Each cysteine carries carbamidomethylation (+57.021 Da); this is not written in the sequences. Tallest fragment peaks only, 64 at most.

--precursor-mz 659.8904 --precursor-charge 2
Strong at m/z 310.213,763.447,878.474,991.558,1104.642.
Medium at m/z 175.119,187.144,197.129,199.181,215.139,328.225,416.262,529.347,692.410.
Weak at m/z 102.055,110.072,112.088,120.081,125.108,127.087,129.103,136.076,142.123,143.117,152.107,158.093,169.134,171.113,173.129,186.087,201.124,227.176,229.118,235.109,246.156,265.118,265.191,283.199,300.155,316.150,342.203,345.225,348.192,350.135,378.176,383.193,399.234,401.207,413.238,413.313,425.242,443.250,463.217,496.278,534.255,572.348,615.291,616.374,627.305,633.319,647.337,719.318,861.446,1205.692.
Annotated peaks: immonium R-NH3 at 112.088, immonium Y at 136.076, int(AV-CO) at 143.117, y1-NH3 at 158.093, int(AV) at 171.113, y1 at 175.119, a2 at 187.144, b2-H2O at 197.129, int(LL-CO) at 199.181, int(LD-CO) at 201.124, b2 at 215.139, int(LL) at 227.176, int(LD) at 229.118, int(AY) at 235.109, y2 at 246.156, int(LDA) at 300.155, b3-H2O at 310.213, b3 at 328.225, int(LLD) at 342.203, y3 at 345.225, int(AYI) at 348.192, int(DAY) at 350.135, y4-NH3 at 399.234, int(LLDA) at 413.238, y4 at 416.262, int(TLLD) at 443.250, int(LDAY) at 463.217, y9++ at 496.278, y5 at 529.347, y6 at 692.410, y7 at 763.447, y8-NH3 at 861.446, y8 at 878.474, y9 at 991.558, y10 at 1104.642, y11 at 1205.692
Possible sequences: {"LTLLDAYIAVAR": 0.99}
Mods: none
Molecular formula: C61H103N15O17
Monoisotopic mass: 1317.7656 Da
Precursor error: +0.5 ppm
Intensity explained: 89%
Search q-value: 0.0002
Protein: Glutathione S-transferase family protein (HWQ14_15930, A0A7H8UHA6)
Neutral mass: 1317.766 Da
Order not fixed by the main ion series: none

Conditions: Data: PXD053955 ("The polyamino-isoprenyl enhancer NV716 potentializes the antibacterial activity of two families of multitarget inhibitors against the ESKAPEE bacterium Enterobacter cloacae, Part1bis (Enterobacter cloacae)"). Species sampled: Enterobacter cloacae. Sample details: strain: ATCC 23355; material: cell lysate; extract: streptavidin enrichment of click-labelled proteins. The proteins had been digested by trypsin. Run on Q Exactive Plus. Peaks come from MaxQuant's processed lists, in which most multiply charged fragments are given as 1+.